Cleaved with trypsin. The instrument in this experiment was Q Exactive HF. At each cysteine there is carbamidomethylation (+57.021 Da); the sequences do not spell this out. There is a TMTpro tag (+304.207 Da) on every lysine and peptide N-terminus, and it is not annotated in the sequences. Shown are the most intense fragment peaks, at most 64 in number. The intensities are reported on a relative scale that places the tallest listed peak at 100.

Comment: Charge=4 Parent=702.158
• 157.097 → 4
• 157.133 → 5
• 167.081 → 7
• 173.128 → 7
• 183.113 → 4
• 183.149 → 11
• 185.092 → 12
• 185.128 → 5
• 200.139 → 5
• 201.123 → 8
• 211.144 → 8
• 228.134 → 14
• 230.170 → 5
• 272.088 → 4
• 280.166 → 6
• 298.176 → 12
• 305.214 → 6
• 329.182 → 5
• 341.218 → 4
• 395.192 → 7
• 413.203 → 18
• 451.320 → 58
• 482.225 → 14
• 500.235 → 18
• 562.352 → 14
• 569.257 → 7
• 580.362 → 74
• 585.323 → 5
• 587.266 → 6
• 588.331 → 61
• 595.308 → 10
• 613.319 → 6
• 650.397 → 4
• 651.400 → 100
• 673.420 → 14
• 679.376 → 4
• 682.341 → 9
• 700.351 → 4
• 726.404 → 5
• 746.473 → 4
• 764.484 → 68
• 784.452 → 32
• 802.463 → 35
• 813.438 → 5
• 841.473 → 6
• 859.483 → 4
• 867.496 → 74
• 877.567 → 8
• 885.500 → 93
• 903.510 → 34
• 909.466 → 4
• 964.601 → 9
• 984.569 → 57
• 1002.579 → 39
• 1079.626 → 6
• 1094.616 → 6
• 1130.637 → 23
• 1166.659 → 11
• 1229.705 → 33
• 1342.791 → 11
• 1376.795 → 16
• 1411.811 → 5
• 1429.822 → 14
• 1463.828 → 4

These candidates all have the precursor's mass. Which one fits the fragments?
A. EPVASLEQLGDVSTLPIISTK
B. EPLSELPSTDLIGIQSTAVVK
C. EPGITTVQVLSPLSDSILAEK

Chosen: C (EPGITTVQVLSPLSDSILAEK). Number of matched b and y ions: 1 for A, 1 for B and 18 for C.

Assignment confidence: high
Fragment matches:
157.097	internal SP-CO
157.133	internal LA-CO
167.081	internal SP-H2O
173.128	internal TV-CO
183.113	internal TV-H2O
183.149	internal PL-CO
185.092	internal SP
185.128	internal LA
200.139	internal VQ-CO
201.123	internal TV
211.144	internal PL
228.134	internal VQ
280.166	internal LSP-H2O
298.176	internal LSP
305.214	intact tag
329.182	internal TVQ
341.218	internal QVL
413.203	internal PLSD
451.320	y1
500.235	internal PLSDS
562.352	y2-H2O
580.362	y2
588.331	b3
613.319	internal PLSDSI
651.400	y3
746.473	y4-H2O
764.484	y4
784.452	b5-H2O
802.463	b5
877.567	y5
885.500	b6-H2O
903.510	b6
964.601	y6
984.569	b7-H2O
1002.579	b7
1079.626	y7
1130.637	b8
1166.659	y8
1229.705	b9
1342.791	b10
1376.795	y10
1411.811	b11-H2O
1429.822	b11
1463.828	y11